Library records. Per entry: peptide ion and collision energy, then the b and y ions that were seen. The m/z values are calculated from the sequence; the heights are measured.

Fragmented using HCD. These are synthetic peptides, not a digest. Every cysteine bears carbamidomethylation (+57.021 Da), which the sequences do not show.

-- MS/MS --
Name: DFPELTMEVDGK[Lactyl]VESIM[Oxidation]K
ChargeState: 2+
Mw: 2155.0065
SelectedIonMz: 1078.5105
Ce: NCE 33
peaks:
147.113 40% (y(1))
263.103 47% (b(2))
294.148 100% (y(2))
489.198 48% (b(4))
494.264 75% (y(4))
602.282 35% (b(5))
623.307 48% (y(5))
1094.540 96% (y(9))
1193.608 49% (y(10))
1322.651 42% (y(11))
1453.691 47% (y(12))

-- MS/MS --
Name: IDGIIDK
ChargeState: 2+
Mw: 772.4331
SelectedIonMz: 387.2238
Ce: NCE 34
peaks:
147.113 58% (y(1))
229.118 25% (b(2))
262.140 100% (y(2))
286.140 55% (b(3))
375.224 61% (y(3))
399.224 7% (b(4))
488.308 10% (y(4))
545.329 38% (y(5))
660.356 45% (y(6))

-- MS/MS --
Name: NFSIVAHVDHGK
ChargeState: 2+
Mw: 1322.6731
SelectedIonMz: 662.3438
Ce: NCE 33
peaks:
147.113 17% (y(1))
204.134 18% (y(2))
262.119 100% (b(2))
341.193 42% (y(3))
346.677 5% (y(6)²⁺)
349.151 25% (b(3))
431.730 12% (y(8)²⁺)
456.220 25% (y(4))
462.235 5% (b(4))
531.788 14% (y(10)²⁺)
555.289 29% (y(5))
692.347 45% (y(6))
763.385 55% (y(7))
769.399 8% (b(7))
862.453 76% (y(8))
975.537 31% (y(9))
983.495 8% (b(9))
1062.569 75% (y(10))